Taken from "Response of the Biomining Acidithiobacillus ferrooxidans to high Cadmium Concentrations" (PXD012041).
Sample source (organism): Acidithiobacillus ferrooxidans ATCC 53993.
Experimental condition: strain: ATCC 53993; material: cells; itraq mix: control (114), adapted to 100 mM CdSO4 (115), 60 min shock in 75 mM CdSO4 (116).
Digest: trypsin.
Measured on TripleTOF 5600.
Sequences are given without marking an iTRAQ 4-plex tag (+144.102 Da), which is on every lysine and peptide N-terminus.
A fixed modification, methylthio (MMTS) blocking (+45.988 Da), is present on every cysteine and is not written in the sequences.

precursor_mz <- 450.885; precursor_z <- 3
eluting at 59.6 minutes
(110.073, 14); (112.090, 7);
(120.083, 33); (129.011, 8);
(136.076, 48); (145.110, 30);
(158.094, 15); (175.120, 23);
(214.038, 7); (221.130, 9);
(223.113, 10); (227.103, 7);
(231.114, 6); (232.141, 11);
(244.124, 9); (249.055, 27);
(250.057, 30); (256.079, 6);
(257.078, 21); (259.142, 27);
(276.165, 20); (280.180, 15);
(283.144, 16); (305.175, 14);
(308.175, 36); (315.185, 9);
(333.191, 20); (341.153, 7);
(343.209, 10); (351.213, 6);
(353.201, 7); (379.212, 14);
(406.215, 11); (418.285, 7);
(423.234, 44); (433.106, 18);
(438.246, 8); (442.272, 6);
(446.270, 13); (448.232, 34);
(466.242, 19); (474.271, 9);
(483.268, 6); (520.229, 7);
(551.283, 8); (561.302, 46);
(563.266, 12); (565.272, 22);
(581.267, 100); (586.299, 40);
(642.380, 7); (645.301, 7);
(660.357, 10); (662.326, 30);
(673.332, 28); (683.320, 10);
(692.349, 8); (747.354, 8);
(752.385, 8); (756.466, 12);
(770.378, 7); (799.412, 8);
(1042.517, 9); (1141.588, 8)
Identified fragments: 581.267 [b4] | 136.076 [Imm-Y] | 423.234 [y3] | 586.299 [y4] | 308.175 [b1] | 448.232 [b3-H2O] | 120.083 [Imm-F] | 145.110 [intact tag] | 673.332 [y5] | 259.142 [y2-NH3] | 175.120 [y1] | 276.165 [y2] | 466.242 [b3] | 280.180 [a1] | 158.094 [y1-NH3] | 379.212 [b2] | 563.266 [b4-H2O] | 406.215 [y3-NH3] | 438.246 [a3] | 752.385 [y6-H2O] | 747.354 [b6-H2O] | 770.378 [y6] | 351.213 [a2]
Candidate peptides:
1. YASDPSYFTR (99%)
Share of listed intensity explained: 54%
Bonds covered: 9 of 9
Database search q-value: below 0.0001
Precursor neutral mass: 1349.633 Da
Residues whose order the peaks leave open: none